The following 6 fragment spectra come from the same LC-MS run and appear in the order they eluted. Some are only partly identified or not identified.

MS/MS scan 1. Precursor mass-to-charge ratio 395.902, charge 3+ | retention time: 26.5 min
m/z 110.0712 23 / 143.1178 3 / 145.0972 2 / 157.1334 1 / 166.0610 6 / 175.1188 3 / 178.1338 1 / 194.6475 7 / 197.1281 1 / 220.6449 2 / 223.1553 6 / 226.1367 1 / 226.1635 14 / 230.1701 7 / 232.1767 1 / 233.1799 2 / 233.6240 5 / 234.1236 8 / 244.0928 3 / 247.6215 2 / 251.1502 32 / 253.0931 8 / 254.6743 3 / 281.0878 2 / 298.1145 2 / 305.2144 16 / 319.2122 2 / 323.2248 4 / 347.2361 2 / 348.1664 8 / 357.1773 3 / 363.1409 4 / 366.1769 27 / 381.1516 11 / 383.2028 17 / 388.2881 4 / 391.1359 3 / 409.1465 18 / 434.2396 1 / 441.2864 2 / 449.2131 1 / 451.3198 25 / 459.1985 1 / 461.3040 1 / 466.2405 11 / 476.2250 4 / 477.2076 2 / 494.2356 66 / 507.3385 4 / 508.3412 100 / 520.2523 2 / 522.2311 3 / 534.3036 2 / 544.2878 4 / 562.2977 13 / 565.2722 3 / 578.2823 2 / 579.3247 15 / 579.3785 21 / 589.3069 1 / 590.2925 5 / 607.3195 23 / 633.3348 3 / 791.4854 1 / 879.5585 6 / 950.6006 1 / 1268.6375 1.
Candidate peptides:
1) [Acetyl]-SRPPPTGK[TMTpro]: 80%
2) none of these: 20%
Ions assigned: y1^2 (226.1635), y2^2 (254.6743), tag ion (305.2144), b3-NH3 (366.1769), b3 (383.2028), y1 (451.3198), y2 (508.3412)

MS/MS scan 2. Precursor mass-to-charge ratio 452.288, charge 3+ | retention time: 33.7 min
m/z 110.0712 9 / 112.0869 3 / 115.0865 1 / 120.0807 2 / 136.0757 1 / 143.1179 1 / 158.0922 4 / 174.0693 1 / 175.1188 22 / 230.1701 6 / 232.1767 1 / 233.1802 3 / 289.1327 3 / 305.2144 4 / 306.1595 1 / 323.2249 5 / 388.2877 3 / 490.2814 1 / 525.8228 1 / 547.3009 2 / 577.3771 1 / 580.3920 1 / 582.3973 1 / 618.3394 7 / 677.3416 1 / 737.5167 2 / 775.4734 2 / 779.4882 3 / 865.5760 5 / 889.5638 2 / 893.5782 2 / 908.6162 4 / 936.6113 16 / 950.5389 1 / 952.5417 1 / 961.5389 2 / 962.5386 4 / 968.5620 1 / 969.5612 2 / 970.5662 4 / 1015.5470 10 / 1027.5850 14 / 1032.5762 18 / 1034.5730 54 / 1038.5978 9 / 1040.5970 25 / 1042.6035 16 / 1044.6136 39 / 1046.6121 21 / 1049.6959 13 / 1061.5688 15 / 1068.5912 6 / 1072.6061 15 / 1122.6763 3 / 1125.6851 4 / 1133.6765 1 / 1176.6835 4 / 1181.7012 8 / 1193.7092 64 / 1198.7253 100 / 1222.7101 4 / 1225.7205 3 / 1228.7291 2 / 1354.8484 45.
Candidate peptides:
1) [TMTpro]-K[TMTpro]AGALMR: 90%
Ions assigned: imm. R-NH3 (112.0869), y1-NH3 (158.0922), y1 (175.1188), y2-NH3 (289.1327), tag ion (305.2144), y2 (306.1595), y4 (490.2814), y5 (547.3009), y6 (618.3394), b1 (737.5167), b3 (865.5760), a4 (908.6162), b4 (936.6113), b5 (1049.6959), precursor (1354.8484)

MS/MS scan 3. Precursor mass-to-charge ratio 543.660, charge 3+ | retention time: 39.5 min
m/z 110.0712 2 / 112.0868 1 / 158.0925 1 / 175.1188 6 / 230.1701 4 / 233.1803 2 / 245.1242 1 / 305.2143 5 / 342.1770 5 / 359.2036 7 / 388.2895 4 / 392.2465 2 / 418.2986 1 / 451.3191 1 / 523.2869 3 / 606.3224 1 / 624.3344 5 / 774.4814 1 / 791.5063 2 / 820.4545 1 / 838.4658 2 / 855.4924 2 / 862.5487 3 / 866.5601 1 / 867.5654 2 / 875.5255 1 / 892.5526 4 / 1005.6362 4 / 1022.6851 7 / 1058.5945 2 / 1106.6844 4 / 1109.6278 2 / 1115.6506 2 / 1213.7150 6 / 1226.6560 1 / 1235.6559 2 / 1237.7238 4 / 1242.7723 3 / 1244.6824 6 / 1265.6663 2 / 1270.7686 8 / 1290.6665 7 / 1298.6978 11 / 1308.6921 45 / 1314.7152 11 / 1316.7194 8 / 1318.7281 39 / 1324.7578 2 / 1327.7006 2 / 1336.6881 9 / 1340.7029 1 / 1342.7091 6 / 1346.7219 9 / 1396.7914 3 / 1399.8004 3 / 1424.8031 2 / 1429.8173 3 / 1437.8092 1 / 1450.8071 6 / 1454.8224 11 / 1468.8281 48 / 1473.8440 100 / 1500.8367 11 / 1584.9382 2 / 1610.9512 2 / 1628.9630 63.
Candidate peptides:
1) [TMTpro]-SMTLTK[TMTpro]PSR: 90%
Ions assigned: imm. R-NH3 (112.0868), y1-NH3 (158.0925), y1 (175.1188), y2-NH3 (245.1242), tag ion (305.2143), y3-NH3 (342.1770), y3 (359.2036), b1 (392.2465), b2 (523.2869), b3-H2O (606.3224), b3 (624.3344), y4-NH3 (774.4814), y4 (791.5063), b5-H2O (820.4545), b5 (838.4658), y5-NH3 (875.5255), y5 (892.5526), y6 (1005.6362), y7 (1106.6844), y8 (1237.7238), a6 (1242.7723), b6 (1270.7686), precursor (1628.9630)

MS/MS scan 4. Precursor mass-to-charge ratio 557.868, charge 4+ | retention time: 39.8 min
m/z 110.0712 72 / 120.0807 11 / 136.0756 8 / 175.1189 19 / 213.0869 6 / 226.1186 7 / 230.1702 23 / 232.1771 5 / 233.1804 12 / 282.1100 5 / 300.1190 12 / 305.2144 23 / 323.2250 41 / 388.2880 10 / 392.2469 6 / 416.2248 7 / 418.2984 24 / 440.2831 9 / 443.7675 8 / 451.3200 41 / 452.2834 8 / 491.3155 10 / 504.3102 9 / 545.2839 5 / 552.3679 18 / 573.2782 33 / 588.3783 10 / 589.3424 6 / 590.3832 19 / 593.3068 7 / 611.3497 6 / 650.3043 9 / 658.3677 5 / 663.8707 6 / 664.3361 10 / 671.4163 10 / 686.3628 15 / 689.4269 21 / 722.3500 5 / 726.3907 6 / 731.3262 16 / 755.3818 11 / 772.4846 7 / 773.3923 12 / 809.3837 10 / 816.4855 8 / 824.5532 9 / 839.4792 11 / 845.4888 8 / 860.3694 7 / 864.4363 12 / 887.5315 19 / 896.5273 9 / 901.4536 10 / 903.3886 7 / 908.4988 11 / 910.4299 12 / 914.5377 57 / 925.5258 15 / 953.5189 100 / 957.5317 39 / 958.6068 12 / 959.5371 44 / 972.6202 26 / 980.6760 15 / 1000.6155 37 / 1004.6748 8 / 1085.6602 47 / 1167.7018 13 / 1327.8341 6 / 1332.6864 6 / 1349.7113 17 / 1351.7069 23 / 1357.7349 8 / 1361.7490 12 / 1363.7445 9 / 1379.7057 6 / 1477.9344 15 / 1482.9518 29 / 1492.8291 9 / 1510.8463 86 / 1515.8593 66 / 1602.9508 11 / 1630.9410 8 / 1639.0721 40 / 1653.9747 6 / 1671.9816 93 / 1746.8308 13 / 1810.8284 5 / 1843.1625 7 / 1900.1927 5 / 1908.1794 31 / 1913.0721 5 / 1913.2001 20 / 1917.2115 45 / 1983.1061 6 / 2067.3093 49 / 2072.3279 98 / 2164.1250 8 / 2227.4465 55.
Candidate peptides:
1) [TMTpro]-SVVPEK[TMTpro]PK[TMTpro]K[TMTpro]: 90%
Ions assigned: tag ion (305.2144), b1 (392.2469), y1 (451.3200), b2 (491.3155), b3 (590.3832), b5 (816.4855), y3 (980.6760), b7-H2O (1327.8341), y6 (1639.0721)

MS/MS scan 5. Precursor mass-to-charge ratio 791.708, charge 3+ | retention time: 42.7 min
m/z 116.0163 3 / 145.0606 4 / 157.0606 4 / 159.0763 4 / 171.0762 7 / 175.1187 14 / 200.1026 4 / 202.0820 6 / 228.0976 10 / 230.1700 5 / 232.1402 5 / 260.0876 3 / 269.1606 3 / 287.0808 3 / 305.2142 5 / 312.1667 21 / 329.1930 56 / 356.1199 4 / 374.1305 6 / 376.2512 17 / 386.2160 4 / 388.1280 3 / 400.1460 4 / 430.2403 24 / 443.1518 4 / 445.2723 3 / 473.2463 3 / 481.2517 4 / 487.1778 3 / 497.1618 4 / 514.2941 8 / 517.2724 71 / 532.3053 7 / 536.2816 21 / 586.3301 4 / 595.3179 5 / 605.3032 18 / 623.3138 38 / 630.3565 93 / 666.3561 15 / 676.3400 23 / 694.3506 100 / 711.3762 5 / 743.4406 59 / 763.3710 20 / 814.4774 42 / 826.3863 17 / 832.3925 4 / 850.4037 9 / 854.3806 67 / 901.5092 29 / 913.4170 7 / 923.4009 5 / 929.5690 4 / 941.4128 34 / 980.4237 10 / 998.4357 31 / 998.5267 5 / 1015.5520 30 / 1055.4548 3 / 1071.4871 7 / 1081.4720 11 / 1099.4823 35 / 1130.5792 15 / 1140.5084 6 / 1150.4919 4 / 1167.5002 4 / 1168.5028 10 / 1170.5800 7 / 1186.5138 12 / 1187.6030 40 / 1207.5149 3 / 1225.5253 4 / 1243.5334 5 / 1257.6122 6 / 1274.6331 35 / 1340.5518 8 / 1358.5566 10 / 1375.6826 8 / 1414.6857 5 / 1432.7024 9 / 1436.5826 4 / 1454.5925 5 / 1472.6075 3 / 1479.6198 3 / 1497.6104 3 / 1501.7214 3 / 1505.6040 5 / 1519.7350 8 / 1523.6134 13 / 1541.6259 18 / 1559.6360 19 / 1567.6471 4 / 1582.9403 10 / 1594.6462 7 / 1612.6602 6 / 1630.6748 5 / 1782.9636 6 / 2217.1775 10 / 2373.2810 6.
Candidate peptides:
1) [TMTpro]-AC[Carbamidomethyl]SAC[Carbamidomethyl]SGTSGDNSAIISTPGR: 99%
Ions assigned: internal SG (145.0606), internal SA (159.0763), y1 (175.1187), internal NS (202.0820), y2 (232.1402), internal SGD (260.0876), tag ion (305.2142), y3-NH3 (312.1667), y3 (329.1930), internal SGDN (374.1305), b1 (376.2512), y4 (430.2403), y5 (517.2724), b2 (536.2816), a3 (595.3179), b3-H2O (605.3032), b3 (623.3138), y6 (630.3565), a4 (666.3561), b4-H2O (676.3400), b4 (694.3506), y7 (743.4406), y8 (814.4774), a5 (826.3863), b5 (854.3806), y9 (901.5092), a6 (913.4170), b6-H2O (923.4009), b6 (941.4128), b7-H2O (980.4237), b7 (998.4357), y10-NH3 (998.5267), y10 (1015.5520), a8 (1071.4871), b8-H2O (1081.4720), b8 (1099.4823), y11 (1130.5792), b9-H2O (1168.5028), y12-NH3 (1170.5800), b9 (1186.5138), y12 (1187.6030), b10-H2O (1225.5253), b10 (1243.5334), y13-NH3 (1257.6122), y13 (1274.6331), b11-H2O (1340.5518), b11 (1358.5566), y14 (1375.6826), y15-H2O (1414.6857), y15 (1432.7024), b12-H2O (1454.5925), b12 (1472.6075), y16-H2O (1501.7214), y16 (1519.7350), b13-H2O (1541.6259), b13 (1559.6360), b14-H2O (1612.6602), b14 (1630.6748)

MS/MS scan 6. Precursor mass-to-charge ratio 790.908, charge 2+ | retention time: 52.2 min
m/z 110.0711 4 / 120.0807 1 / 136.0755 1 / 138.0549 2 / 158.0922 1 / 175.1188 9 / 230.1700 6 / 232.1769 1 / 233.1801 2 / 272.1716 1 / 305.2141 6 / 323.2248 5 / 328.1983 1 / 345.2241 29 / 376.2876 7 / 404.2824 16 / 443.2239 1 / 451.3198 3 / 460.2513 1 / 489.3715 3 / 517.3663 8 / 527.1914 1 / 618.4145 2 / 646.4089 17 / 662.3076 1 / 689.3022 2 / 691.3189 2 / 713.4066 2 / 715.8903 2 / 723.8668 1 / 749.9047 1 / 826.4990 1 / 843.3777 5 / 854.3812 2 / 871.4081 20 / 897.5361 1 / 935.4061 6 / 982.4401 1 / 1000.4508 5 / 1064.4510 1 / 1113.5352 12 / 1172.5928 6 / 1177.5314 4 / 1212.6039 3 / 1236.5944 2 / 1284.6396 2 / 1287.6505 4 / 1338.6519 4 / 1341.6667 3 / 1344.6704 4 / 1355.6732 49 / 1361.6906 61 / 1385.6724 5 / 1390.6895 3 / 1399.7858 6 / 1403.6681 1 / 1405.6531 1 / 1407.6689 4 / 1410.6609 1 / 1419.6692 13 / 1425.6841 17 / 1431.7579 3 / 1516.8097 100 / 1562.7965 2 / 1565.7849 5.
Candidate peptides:
1) [TMTpro]-VIEPM[Oxidation]AC[Carbamidomethyl]DGLR: 99%
Ions assigned: y1-NH3 (158.0922), y1 (175.1188), tag ion (305.2141), y3-NH3 (328.1983), y3 (345.2241), a1 (376.2876), b1 (404.2824), y4-NH3 (443.2239), y4 (460.2513), a2 (489.3715), b2 (517.3663), a3 (618.4145), b3 (646.4089), y6 (691.3189), b5-CH4SO (826.4990), y8-CH4SO (871.4081), b6-CH4SO (897.5361), y8 (935.4061), y9-CH4SO (1000.4508), y9 (1064.4510), y10-CH4SO (1113.5352), b8-CH4SO (1172.5928), y10 (1177.5314), b8 (1236.5944)

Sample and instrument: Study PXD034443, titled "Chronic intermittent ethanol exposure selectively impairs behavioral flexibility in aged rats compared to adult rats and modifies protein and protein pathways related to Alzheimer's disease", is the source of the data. Taxonomy: Rattus norvegicus. Sample conditions: material: hippocampus; time: young adult (8 weeks old at start); tmt mix: ethanol gavage and water gavage rats; fraction: 18. The proteins were cleaved with trypsin. Mass spectrometer used: Q Exactive HF.